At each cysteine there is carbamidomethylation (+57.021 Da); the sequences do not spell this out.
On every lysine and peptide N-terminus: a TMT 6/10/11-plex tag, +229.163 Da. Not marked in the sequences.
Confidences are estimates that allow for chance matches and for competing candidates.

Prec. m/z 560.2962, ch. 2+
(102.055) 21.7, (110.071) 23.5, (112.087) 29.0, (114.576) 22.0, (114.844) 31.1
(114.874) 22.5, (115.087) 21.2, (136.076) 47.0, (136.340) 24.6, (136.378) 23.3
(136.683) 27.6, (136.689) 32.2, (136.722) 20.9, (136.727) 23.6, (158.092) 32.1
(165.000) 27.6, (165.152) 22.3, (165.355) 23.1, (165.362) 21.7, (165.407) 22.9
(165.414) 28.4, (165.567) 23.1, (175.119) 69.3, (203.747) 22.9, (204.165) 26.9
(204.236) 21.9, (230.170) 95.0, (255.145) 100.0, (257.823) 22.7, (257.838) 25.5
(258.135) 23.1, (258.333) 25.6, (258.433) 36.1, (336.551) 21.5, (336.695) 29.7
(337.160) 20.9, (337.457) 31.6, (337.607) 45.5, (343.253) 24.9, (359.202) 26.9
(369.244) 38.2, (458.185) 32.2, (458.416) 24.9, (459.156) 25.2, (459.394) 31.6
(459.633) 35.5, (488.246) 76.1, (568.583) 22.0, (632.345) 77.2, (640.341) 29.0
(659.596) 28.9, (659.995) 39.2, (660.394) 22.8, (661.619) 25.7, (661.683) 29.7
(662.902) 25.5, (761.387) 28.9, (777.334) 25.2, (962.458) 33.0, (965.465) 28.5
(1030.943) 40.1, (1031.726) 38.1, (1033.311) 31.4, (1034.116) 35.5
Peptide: ISSDESPR
Chance of being right: 95%
Other candidates: none
PTMs: only the fixed ones | Molecular formula: C43[13C]4H79N12[15N]O18 | Calculated monoisotopic mass: 1118.5771 Da | Precursor mass error: +0.7 ppm | Organism: Mus musculus | Observed mass: 1118.578 Da | Stretches of unproven order: S2-D4, S6-P7
Interpreted peaks:
(102.055) 21.7 = E immonium, (110.071) 23.5 = unassigned, (112.087) 29.0 = R-NH3 immonium, (114.576) 22.0 = unassigned, (114.844) 31.1 = unassigned
(114.874) 22.5 = unassigned, (115.087) 21.2 = unassigned, (136.076) 47.0 = unassigned, (136.340) 24.6 = unassigned, (136.378) 23.3 = unassigned
(136.683) 27.6 = unassigned, (136.689) 32.2 = unassigned, (136.722) 20.9 = unassigned, (136.727) 23.6 = unassigned, (158.092) 32.1 = y1-NH3
(165.000) 27.6 = unassigned, (165.152) 22.3 = unassigned, (165.355) 23.1 = unassigned, (165.362) 21.7 = unassigned, (165.407) 22.9 = unassigned
(165.414) 28.4 = unassigned, (165.567) 23.1 = unassigned, (175.119) 69.3 = y1, (203.747) 22.9 = unassigned, (204.165) 26.9 = unassigned
(204.236) 21.9 = unassigned, (230.170) 95.0 = intact tag, (255.145) 100.0 = y2-NH3, (257.823) 22.7 = unassigned, (257.838) 25.5 = unassigned
(258.135) 23.1 = unassigned, (258.333) 25.6 = unassigned, (258.433) 36.1 = unassigned, (336.551) 21.5 = unassigned, (336.695) 29.7 = unassigned
(337.160) 20.9 = unassigned, (337.457) 31.6 = unassigned, (337.607) 45.5 = unassigned, (343.253) 24.9 = b1, (359.202) 26.9 = y3
(369.244) 38.2 = unassigned, (458.185) 32.2 = unassigned, (458.416) 24.9 = unassigned, (459.156) 25.2 = unassigned, (459.394) 31.6 = unassigned
(459.633) 35.5 = unassigned, (488.246) 76.1 = y4, (568.583) 22.0 = unassigned, (632.345) 77.2 = b4, (640.341) 29.0 = unassigned
(659.596) 28.9 = unassigned, (659.995) 39.2 = unassigned, (660.394) 22.8 = unassigned, (661.619) 25.7 = unassigned, (661.683) 29.7 = unassigned
(662.902) 25.5 = unassigned, (761.387) 28.9 = b5, (777.334) 25.2 = y7, (962.458) 33.0 = unassigned, (965.465) 28.5 = unassigned
(1030.943) 40.1 = unassigned, (1031.726) 38.1 = unassigned, (1033.311) 31.4 = unassigned, (1034.116) 35.5 = unassigned

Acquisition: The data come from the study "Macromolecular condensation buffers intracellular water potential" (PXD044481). Sample origin: Mus musculus. The sample: material: primary lung fibroblasts; tmt channels: control, hypoosmotic, hyperosmotic, low temperature, high temperature (duplicates) mixed in one run. Digest: trypsin. For these measurements the instrument was Q Exactive and fragmentation was done by HCD.